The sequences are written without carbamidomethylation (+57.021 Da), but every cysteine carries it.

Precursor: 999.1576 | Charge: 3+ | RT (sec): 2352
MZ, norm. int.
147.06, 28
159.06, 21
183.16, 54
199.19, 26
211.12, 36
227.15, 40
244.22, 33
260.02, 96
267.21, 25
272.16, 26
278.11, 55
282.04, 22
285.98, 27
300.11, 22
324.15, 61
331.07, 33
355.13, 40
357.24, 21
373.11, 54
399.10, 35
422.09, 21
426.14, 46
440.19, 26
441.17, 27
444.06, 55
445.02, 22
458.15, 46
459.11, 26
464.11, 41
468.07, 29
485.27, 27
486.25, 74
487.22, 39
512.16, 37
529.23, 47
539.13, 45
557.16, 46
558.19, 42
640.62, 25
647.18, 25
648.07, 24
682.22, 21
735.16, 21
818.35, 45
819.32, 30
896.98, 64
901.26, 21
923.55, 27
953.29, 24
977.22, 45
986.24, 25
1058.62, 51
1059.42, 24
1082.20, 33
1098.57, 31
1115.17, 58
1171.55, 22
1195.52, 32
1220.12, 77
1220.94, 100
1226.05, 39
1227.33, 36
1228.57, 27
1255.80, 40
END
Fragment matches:
147.06  y1
278.11  y2
464.11  y4
735.16  y7
953.29  y9
485.27  y13+++
896.98  y16++
977.22  y17++
1058.62  y18++
1115.17  y19++
1171.55  y20++
1220.12  y21++
1255.80  y22++
260.02  b3
373.11  b4
486.25  b5
557.16  b6
355.13  b4-H2O
Candidate peptides:
  SGDLLAPIIYCPELHFSEFASAIADMK - 99%
Mods: only the fixed ones
Calculated monoisotopic mass: 2994.4507 Da
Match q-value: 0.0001
Protein: Granny smith, isoform F (grsm, A0A0C4FEI8)
Location: 545-571
Organism: Drosophila melanogaster
Precursor neutral mass: 2994.451 Da
Stretches of unproven order: S1-D3, P12-L14, H15-E18, F19-A20, S21-I23, A24-D25

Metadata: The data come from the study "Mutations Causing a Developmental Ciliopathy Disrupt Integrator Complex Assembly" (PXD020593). The study's record names Drosophila melanogaster and Homo sapiens. Recorded for this sample: strain: S2. The proteins were cleaved with trypsin. Measured on Orbitrap Fusion. Fragment masses are of low resolution, good to about 0.5 m/z.